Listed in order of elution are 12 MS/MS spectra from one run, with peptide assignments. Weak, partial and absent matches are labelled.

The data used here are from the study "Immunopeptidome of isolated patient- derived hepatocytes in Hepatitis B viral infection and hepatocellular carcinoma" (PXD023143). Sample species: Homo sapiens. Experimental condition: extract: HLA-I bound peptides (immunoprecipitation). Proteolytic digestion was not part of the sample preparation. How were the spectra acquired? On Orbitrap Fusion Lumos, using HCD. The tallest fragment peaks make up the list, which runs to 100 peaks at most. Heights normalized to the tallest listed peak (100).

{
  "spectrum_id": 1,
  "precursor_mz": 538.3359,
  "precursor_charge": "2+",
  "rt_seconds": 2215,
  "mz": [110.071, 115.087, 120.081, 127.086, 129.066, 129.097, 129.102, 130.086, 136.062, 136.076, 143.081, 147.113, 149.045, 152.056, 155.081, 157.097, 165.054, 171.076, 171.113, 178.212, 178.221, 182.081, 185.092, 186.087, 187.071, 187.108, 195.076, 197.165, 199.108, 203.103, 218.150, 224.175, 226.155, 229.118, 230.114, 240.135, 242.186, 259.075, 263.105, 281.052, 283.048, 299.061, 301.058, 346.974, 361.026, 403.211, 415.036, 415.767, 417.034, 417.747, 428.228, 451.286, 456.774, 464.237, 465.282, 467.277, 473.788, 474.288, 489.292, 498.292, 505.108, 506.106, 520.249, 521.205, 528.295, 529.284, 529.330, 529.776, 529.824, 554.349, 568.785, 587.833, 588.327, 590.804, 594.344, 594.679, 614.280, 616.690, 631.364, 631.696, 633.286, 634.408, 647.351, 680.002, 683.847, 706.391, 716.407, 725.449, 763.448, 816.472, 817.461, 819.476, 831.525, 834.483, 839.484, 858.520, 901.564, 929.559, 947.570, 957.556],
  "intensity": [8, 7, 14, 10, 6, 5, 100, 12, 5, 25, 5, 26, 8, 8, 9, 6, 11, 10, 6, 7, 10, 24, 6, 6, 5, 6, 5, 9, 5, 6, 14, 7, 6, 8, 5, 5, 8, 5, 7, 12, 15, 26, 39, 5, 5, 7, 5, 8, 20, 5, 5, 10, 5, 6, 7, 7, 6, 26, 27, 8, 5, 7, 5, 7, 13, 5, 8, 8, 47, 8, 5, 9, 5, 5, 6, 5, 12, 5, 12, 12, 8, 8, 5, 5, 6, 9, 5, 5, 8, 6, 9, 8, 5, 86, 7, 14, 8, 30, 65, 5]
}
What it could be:
  KLAERFLAK - almost certain
Calculated mass: 1074.6550 Da; Share of listed intensity explained: 43%; Stretches of unproven order: R5-L7
Assigned peaks: imm F (120.081) | y(1)-H2O (129.102) | y(1)-NH3 (130.086) | y(1) (147.113) | y(2) (218.150) | b(2)-H2O (224.175) | b(2) (242.186) | y(7)++ (417.747) | b(8)-NH3++ (456.774) | b(8)++ (465.282) | y(8)++ (474.288) | parent-H2O++ (529.330) | parent-NH3++ (529.824) | y(5) (634.408) | y(6) (763.448) | y(7)-H2O (816.472) | y(7)-NH3 (817.461) | y(7) (834.483) | b(7) (858.520) | a(8) (901.564) | b(8) (929.559) | y(8) (947.570)

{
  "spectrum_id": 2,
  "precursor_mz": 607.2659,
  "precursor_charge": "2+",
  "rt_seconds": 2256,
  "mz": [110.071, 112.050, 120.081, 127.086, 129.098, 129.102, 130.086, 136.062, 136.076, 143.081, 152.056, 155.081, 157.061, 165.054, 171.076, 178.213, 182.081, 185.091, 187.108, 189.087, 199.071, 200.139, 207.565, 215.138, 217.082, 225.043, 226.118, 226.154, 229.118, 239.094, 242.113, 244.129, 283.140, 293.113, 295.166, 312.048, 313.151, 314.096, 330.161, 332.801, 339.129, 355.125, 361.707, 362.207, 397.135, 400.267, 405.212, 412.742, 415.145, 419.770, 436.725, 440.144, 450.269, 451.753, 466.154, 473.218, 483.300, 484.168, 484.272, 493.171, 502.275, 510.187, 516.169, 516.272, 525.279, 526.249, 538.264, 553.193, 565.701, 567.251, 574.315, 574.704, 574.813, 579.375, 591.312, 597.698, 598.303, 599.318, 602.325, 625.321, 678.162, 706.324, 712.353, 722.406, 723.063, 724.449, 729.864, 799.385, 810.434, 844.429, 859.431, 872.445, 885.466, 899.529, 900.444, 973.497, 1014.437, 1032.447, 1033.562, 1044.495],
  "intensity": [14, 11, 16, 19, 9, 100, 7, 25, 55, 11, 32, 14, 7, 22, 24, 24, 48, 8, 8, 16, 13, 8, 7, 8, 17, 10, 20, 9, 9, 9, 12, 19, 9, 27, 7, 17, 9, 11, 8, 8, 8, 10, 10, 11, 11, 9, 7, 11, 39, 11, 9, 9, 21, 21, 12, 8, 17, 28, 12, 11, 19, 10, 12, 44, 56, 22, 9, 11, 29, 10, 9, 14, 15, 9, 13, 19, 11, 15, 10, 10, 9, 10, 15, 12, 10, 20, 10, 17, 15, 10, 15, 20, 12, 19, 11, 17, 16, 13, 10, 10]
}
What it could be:
  (-17.03)-QSDTSSVKSEY - almost certain
Calculated mass: 1212.5146 Da; Share of listed intensity explained: 22%; Stretches of unproven order: Q1-S2, K8-E10
Assigned peaks: imm Y (136.076) | a(2) (171.076) | y(1) (182.081) | b(2) (199.071) | y(2)-H2O (293.113) | b(3) (314.096) | b(4)-H2O (397.135) | b(4) (415.145) | b(5)-H2O (484.168) | y(4) (526.249) | y(5) (625.321) | y(6) (712.353) | y(7) (799.385) | y(8) (900.444) | b(10)-H2O (1014.437) | b(10) (1032.447)

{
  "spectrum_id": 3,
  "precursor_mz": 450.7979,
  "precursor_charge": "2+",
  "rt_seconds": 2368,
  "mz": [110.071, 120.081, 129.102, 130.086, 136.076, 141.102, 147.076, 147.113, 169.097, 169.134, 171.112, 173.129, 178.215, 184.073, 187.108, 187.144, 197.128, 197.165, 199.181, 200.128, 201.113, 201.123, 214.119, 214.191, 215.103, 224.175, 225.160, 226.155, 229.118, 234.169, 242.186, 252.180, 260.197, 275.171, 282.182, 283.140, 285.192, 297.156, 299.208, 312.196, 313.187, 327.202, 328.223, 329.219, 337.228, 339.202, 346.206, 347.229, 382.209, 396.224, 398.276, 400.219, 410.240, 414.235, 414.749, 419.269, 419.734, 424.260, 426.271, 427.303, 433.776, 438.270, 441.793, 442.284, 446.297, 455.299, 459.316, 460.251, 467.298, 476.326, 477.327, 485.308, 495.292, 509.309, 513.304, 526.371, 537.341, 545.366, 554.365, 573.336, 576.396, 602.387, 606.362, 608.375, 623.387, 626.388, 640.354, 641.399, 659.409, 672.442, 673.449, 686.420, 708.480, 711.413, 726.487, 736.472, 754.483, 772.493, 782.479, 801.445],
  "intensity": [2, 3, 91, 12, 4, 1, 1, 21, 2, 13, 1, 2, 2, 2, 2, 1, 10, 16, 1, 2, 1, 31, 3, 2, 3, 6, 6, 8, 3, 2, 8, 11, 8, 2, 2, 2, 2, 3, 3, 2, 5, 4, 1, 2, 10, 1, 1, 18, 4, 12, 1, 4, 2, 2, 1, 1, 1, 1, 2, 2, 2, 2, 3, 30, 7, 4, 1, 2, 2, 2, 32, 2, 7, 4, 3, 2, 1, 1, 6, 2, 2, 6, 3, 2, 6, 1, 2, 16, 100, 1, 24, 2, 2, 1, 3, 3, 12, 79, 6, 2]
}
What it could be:
  KLGGVVSIK - almost certain
Calculated mass: 899.5804 Da; Share of listed intensity explained: 68%; Stretches of unproven order: none
Assigned peaks: y(1)-H2O (129.102) | y(1)-NH3 (130.086) | y(1) (147.113) | int(VS-H2O) (169.097) | int(LG) (171.112) | int(SI-CO) (173.129) | int(VS) (187.108) | int(SI) (201.123) | int(GGV) (214.119) | a(2) (214.191) | b(2)-H2O (224.175) | b(2)-NH3 (225.160) | b(2) (242.186) | y(2) (260.197) | b(3)-NH3 (282.182) | b(3) (299.208) | b(7)-H2O++ (312.196) | int(GGVV) (313.187) | int(LGGV) (327.202) | y(3)-H2O (329.219) | b(4)-NH3 (339.202) | y(3) (347.229) | a(5) (427.303) | b(5)-NH3 (438.270) | parent-H2O++ (441.793) | parent-NH3++ (442.284) | y(4) (446.297) | b(5) (455.299) | a(6) (526.371) | b(6)-NH3 (537.341) | y(5) (545.366) | b(6) (554.365) | y(6) (602.387) | b(7)-H2O (623.387) | b(7) (641.399) | y(7) (659.409) | a(8) (726.487) | b(8)-H2O (736.472) | b(8) (754.483) | y(8) (772.493)

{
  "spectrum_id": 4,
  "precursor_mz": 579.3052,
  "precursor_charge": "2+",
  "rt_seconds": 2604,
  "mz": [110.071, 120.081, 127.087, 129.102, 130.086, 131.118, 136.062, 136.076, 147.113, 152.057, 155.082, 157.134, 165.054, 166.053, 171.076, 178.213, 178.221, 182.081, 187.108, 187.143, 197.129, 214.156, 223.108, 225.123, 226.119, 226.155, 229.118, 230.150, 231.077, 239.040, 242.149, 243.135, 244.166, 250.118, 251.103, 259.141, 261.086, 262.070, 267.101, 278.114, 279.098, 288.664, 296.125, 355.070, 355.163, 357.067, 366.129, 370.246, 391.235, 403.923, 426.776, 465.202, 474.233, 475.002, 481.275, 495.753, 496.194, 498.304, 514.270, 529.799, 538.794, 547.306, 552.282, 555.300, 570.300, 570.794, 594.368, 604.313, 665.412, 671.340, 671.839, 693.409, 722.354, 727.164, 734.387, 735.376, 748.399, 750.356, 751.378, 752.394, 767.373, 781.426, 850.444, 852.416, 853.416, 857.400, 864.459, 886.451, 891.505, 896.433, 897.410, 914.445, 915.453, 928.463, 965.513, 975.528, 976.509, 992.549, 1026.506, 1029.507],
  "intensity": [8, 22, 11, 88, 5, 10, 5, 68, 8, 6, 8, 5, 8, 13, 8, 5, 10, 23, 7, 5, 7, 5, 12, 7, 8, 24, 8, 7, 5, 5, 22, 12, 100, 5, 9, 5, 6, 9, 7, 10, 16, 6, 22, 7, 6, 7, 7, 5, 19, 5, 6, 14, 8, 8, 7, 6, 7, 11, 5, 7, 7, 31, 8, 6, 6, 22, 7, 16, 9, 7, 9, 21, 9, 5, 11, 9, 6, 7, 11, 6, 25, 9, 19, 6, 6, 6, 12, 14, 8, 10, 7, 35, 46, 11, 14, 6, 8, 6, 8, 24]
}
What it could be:
  KTM(+15.99)NIYFPK - almost certain
Calculated mass: 1156.5951 Da; Share of listed intensity explained: 47%; Stretches of unproven order: N4-I5
Assigned peaks: imm F (120.081) | y(1)-H2O (129.102) | y(1)-NH3 (130.086) | imm Y (136.076) | y(1) (147.113) | y(2)-H2O (226.155) | b(2) (230.150) | y(2) (244.166) | y(3) (391.235) | parent-CH4SO++ (547.306) | parent-H2O++ (570.300) | parent-NH3++ (570.794) | b(5) (604.313) | b(6)-NH3 (750.356) | b(6) (767.373) | y(6) (781.426) | b(7)-CH4SO (850.444) | y(7)-CH4SO (864.459) | a(7) (886.451) | b(7)-H2O (896.433) | b(7) (914.445) | y(7) (928.463) | y(8)-CH4SO (965.513) | y(8) (1029.507)

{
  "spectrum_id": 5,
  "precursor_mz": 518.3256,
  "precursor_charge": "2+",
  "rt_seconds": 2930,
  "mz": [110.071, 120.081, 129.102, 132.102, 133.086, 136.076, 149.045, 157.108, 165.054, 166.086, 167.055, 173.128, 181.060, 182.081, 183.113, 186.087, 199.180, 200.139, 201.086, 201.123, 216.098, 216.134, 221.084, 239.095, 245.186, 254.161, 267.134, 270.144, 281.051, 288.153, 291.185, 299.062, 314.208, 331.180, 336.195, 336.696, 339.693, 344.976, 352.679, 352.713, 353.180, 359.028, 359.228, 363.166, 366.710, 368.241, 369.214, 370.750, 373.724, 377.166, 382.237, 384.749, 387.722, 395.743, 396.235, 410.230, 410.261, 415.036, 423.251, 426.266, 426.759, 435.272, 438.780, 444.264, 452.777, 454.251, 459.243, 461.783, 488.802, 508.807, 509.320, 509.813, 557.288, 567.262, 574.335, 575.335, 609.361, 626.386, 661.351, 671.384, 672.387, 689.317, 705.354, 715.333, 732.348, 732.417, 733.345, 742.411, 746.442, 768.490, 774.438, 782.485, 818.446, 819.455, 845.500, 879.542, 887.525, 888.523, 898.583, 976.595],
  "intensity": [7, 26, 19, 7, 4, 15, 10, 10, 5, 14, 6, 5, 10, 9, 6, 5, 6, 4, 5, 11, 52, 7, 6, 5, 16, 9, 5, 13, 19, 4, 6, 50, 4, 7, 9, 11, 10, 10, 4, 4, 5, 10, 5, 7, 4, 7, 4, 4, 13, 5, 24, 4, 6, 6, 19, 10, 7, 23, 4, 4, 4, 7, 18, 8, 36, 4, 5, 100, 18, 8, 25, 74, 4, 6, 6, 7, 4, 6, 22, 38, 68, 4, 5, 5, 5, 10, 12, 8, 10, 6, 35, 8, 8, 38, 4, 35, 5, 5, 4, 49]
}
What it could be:
  RPRPGNILL - highly likely
Calculated mass: 1034.6349 Da; Share of listed intensity explained: 26%; Stretches of unproven order: P4-N6
Assigned peaks: y(1) (132.102) | y(2) (245.186) | b(2) (254.161) | b(6)-NH3++ (331.180) | b(6)++ (339.693) | b(7)-NH3++ (387.722) | b(7)++ (396.235) | b(3) (410.261) | b(8)-NH3++ (444.264) | b(8)++ (452.777) | parent-H2O++ (509.320) | parent-NH3++ (509.813) | y(6)-NH3 (609.361) | y(6) (626.386) | b(6)-NH3 (661.351) | b(7)-NH3 (774.438) | y(7) (782.485) | y(8) (879.542) | b(8)-NH3 (887.525) | b(8)-NH3 isotope (888.523)

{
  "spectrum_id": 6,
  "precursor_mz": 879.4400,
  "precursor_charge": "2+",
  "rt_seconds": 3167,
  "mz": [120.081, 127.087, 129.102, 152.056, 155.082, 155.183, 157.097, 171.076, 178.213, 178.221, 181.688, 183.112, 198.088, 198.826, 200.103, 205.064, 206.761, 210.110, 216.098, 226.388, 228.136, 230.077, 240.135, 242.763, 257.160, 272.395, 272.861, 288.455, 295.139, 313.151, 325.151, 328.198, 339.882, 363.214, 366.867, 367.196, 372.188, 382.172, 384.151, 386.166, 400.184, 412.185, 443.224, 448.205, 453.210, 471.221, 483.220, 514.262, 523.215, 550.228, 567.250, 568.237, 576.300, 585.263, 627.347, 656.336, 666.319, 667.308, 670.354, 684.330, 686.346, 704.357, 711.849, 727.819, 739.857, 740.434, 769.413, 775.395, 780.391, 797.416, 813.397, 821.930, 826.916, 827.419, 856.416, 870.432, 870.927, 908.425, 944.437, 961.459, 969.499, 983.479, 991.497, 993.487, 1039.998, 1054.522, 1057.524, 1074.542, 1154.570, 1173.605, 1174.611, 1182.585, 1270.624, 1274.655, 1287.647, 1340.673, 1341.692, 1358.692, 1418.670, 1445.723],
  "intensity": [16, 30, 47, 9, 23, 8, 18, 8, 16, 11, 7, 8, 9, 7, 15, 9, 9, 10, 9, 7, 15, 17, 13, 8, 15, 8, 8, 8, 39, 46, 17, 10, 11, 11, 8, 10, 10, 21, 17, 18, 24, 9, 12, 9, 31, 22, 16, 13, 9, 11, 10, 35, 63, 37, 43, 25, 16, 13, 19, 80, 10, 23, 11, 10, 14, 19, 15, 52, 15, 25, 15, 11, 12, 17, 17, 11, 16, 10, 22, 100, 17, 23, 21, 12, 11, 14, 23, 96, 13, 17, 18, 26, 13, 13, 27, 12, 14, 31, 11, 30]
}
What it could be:
  PSQSANVLGEAQKLNDS - almost certain
Calculated mass: 1756.8592 Da; Share of listed intensity explained: 64%; Stretches of unproven order: P1-Q3, G9-E10, L14-D16
Assigned peaks: a(2) (157.097) | int(SQ-H2O) (198.088) | int(AQ) (200.103) | int(SQ) (216.098) | int(LN) (228.136) | int(ND) (230.077) | int(QK) (257.160) | b(3)-H2O (295.139) | b(3) (313.151) | int(AQK) (328.198) | a(4) (372.188) | b(4)-H2O (382.172) | int(GEAQ) (386.166) | b(4) (400.184) | a(5) (443.224) | y(4) (448.205) | b(5)-H2O (453.210) | b(5) (471.221) | b(6)-H2O (567.250) | b(6)-NH3 (568.237) | y(5) (576.300) | b(6) (585.263) | a(7) (656.336) | b(7)-H2O (666.319) | b(7)-NH3 (667.308) | b(7) (684.330) | y(6)-H2O (686.346) | y(6) (704.357) | y(7) (775.395) | b(8)-NH3 (780.391) | b(8) (797.416) | b(16)++ (826.916) | b(16)++ isotope (827.419) | parent-H2O++ (870.432) | parent-NH3++ (870.927) | y(9)-NH3 (944.437) | y(9) (961.459) | b(10) (983.479) | b(11) (1054.522) | y(10)-NH3 (1057.524) | y(10) (1074.542) | y(11) (1173.605) | y(11) isotope (1174.611) | b(12) (1182.585) | y(12)-NH3 (1270.624) | y(12) (1287.647) | y(13)-H2O (1340.673) | y(13) (1358.692) | y(14) (1445.723)

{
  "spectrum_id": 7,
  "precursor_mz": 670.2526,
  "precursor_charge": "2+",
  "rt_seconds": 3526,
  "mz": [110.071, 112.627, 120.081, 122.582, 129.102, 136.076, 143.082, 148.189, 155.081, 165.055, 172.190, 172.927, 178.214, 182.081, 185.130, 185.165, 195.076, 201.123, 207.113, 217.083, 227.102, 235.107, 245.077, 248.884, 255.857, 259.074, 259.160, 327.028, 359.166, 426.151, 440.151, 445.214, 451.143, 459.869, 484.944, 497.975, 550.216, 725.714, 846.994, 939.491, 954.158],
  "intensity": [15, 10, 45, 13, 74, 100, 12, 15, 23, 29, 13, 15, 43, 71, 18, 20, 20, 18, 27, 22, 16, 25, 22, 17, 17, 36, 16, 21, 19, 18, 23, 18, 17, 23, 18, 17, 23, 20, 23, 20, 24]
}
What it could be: not identified

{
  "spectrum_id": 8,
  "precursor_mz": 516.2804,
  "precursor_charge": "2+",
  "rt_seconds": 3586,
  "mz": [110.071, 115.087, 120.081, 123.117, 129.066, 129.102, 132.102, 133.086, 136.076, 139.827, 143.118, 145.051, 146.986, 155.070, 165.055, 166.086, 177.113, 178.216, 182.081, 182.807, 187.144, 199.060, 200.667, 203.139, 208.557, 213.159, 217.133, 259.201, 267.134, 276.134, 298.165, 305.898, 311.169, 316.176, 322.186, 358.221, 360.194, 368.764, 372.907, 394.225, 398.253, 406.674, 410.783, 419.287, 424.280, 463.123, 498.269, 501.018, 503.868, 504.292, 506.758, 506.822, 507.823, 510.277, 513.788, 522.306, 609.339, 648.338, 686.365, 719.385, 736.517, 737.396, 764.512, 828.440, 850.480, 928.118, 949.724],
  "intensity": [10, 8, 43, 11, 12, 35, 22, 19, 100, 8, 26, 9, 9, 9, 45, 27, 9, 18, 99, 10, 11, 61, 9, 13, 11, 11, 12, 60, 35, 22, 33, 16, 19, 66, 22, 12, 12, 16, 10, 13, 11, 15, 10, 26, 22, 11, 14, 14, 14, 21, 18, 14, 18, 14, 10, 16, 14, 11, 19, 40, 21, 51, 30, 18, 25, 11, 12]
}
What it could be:
  ALHSLSQLY - highly likely
Calculated mass: 1030.5447 Da; Share of listed intensity explained: 28%; Stretches of unproven order: A1-H3, S4-L5
Assigned peaks: imm H (110.071) | imm Y (136.076) | y(1) (182.081) | b(3) (322.186) | b(7)-H2O++ (360.194) | b(5)-H2O (504.292) | b(5) (522.306) | b(6) (609.339) | b(7)-H2O (719.385) | b(7) (737.396) | b(8) (850.480)

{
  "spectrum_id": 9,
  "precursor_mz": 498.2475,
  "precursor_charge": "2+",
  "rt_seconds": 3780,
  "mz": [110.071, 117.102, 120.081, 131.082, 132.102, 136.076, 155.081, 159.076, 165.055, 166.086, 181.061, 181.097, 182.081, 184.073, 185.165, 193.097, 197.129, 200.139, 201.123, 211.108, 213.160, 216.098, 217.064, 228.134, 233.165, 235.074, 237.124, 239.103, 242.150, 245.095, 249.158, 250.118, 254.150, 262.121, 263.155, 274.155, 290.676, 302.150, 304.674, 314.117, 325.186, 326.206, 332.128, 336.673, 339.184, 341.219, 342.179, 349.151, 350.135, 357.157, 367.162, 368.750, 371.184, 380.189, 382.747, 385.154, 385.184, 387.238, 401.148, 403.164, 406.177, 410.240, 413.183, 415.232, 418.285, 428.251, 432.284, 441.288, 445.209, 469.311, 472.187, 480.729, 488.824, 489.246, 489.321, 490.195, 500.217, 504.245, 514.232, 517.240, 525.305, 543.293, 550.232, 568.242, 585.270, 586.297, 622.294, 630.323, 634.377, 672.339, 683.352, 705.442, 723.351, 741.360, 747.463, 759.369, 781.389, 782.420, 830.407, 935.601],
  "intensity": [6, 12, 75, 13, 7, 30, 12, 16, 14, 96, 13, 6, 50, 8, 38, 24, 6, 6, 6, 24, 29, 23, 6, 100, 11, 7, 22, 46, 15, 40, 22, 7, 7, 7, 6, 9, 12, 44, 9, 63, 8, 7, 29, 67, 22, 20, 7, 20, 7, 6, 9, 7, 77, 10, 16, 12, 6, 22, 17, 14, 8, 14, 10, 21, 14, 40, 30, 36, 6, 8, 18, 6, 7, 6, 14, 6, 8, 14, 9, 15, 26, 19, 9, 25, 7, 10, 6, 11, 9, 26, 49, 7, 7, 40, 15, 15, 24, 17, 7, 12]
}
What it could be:
  VQISPM(+15.99)SAF - almost certain
Calculated mass: 994.4794 Da; Share of listed intensity explained: 35%; Stretches of unproven order: V1-Q2
Assigned peaks: imm F (120.081) | y(1) (166.086) | a(2) (200.139) | b(2)-NH3 (211.108) | b(2) (228.134) | y(2) (237.124) | int(SPM(+15.99)-H2O) (314.117) | int(SPM(+15.99)) (332.128) | b(3) (341.219) | int(PM(+15.99)SA) (403.164) | b(4)-H2O (410.240) | b(4) (428.251) | int(ISPM(+15.99)) (445.209) | parent-H2O++ (489.246) | y(5)-CH4SO (504.245) | b(5) (525.305) | y(5)-H2O (550.232) | y(5) (568.242) | b(6) (672.339) | b(7)-H2O (741.360) | b(7) (759.369) | b(8) (830.407)

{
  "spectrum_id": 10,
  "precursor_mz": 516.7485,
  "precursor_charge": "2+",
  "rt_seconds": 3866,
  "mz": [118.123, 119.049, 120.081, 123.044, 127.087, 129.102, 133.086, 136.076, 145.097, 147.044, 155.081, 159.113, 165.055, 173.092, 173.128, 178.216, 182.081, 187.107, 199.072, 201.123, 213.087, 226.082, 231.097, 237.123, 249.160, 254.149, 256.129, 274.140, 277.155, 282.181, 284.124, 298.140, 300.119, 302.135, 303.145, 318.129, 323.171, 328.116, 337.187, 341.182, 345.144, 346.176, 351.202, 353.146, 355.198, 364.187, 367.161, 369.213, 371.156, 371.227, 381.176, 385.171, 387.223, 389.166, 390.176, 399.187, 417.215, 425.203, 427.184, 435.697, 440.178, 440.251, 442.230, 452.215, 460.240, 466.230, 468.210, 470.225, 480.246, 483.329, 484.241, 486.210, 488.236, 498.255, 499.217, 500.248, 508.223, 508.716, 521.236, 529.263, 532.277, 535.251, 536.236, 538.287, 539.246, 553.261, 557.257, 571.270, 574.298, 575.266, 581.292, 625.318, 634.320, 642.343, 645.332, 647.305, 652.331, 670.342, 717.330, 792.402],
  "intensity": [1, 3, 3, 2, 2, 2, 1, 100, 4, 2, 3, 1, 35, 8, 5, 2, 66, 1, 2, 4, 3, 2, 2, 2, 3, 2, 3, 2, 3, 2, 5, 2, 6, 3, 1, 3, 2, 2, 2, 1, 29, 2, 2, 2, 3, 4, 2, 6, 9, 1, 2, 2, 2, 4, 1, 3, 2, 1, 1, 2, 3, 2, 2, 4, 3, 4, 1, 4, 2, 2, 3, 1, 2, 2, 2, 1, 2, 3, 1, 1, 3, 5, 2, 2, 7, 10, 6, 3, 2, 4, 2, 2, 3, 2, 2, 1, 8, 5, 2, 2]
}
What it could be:
  ATESVSLYY - almost certain
Calculated mass: 1031.4811 Da; Share of listed intensity explained: 60%; Stretches of unproven order: A1-T2
Assigned peaks: imm Y (136.076) | a(2) (145.097) | b(2)-H2O (155.081) | int(SV-CO) (159.113) | b(2) (173.092) | int(SL-CO) (173.128) | y(1) (182.081) | int(SV) (187.107) | int(SL) (201.123) | int(TE-H2O) (213.087) | int(TE) (231.097) | int(LY-CO) (249.160) | a(3) (274.140) | int(LY) (277.155) | b(3)-H2O (284.124) | int(TES-H2O) (300.119) | b(3) (302.135) | int(TES) (318.129) | y(2) (345.144) | int(SLY-H2O) (346.176) | int(SLY) (364.187) | b(4)-H2O (371.156) | int(SVSL) (387.223) | b(4) (389.166) | a(5) (460.240) | b(5)-H2O (470.225) | b(5) (488.236) | b(6)-H2O (557.257) | b(6) (575.266) | b(7)-H2O (670.342)

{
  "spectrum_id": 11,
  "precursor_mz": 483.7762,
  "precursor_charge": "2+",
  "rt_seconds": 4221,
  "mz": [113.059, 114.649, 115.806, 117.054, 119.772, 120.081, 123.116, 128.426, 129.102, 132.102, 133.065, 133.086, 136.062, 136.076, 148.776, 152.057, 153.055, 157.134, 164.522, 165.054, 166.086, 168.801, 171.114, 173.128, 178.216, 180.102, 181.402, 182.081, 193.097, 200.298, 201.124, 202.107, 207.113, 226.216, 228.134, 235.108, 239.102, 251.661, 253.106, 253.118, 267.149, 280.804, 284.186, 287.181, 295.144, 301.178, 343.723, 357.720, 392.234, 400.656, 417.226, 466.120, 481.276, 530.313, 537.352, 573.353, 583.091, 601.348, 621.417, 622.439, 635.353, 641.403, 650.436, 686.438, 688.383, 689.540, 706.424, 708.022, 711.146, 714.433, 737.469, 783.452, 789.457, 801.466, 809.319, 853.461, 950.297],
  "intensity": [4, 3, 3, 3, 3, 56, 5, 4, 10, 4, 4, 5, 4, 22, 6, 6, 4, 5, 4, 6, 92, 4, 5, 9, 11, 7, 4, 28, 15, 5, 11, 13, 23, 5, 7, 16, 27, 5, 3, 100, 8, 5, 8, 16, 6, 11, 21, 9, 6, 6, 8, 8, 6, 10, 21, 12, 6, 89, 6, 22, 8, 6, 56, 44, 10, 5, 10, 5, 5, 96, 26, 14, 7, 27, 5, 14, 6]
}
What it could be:
  IM(+15.99)RLAISF - almost certain
Calculated mass: 965.5368 Da; Share of listed intensity explained: 63%; Stretches of unproven order: none
Assigned peaks: imm F (120.081) | y(1) (166.086) | int(IS-CO) (173.128) | int(IS) (201.124) | y(2)-H2O (235.108) | y(2) (253.118) | b(5)++ (301.178) | b(6)++ (357.720) | b(7)-H2O++ (392.234) | b(3) (417.226) | b(4) (530.313) | b(5)-CH4SO (537.352) | a(5) (573.353) | b(5) (601.348) | b(6)-CH4SO (650.436) | a(6) (686.438) | y(6) (706.424) | b(6) (714.433) | b(7)-CH4SO (737.469) | b(7)-H2O (783.452) | y(7)-CH4SO (789.457) | b(7) (801.466) | y(7) (853.461)

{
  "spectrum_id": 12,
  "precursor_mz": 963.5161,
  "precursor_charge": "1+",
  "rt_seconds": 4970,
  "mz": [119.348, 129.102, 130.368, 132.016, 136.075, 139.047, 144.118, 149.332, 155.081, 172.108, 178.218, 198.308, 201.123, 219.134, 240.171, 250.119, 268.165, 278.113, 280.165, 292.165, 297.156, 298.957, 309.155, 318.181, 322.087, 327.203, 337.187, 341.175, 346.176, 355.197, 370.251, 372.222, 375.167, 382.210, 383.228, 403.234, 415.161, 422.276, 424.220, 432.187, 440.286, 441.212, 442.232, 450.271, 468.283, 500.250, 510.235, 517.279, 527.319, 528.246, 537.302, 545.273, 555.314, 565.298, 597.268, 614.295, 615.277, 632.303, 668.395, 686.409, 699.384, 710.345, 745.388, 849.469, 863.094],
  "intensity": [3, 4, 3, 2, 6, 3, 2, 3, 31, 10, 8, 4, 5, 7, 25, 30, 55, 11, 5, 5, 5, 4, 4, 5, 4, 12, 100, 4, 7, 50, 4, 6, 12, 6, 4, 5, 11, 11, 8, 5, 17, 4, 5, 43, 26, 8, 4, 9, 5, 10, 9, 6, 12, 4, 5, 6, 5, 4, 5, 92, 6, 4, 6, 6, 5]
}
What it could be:
  NYPGLSISL - almost certain
Calculated mass: 962.5073 Da; Share of listed intensity explained: 48%; Stretches of unproven order: S8-L9
Assigned peaks: imm Y (136.075) | y(2)-H2O (201.123) | y(2) (219.134) | a(2) (250.119) | int(PGL) (268.165) | b(2) (278.113) | int(PGLS) (355.197) | b(3) (375.167) | b(4)-NH3 (415.161) | b(4) (432.187) | int(PGLSI) (468.283) | a(5) (517.279) | b(5)-NH3 (528.246) | b(5) (545.273) | int(PGLSIS) (555.314) | b(6)-H2O (614.295) | b(6)-NH3 (615.277) | b(6) (632.303) | y(7)-H2O (668.395) | y(7) (686.409) | b(7) (745.388) | y(8) (849.469)